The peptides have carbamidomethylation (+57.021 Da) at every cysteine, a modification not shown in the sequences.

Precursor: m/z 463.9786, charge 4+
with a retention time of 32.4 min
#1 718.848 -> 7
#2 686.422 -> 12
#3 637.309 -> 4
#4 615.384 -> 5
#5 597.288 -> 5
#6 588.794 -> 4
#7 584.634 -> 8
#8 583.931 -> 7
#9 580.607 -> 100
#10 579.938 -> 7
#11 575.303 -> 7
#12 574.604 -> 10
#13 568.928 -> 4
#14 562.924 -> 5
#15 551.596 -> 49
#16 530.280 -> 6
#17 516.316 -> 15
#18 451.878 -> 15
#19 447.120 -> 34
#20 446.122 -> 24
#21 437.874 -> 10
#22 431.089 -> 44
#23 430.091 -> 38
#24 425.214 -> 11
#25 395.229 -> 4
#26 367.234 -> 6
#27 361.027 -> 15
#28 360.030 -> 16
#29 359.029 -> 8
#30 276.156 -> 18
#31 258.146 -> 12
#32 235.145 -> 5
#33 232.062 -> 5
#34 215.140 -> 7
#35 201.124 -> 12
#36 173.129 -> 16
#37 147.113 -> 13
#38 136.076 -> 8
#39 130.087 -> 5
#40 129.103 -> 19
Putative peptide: LSSEDKETMEKAVEEK [90%]
Modified residues: none
Chemical formula: C76H129N19O32S
Theoretical neutral mass: 1851.8772 Da
Precursor error: +4.4 ppm
Intensity explained: 44%
Bonds covered: 7 of 15
Protein match: Endoplasmic reticulum chaperone BiP (HSPA5, P11021)
Location: 586-601
Precursor neutral mass: 1851.885 Da
Stretches of unproven order: S3-E4, D5-K6, E7-K11, A12-E14
Fragment annotation:
129.103 y1-H2O
130.087 y1-NH3
147.113 y1
173.129 a2
201.124 b2
258.146 y2-H2O
276.156 y2
551.596 y14+++
575.303 y5
580.607 y15+++
597.288 y10++
718.848 y12++

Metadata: The analysed material came from Homo sapiens. The protease used was trypsin. These are HCD spectra.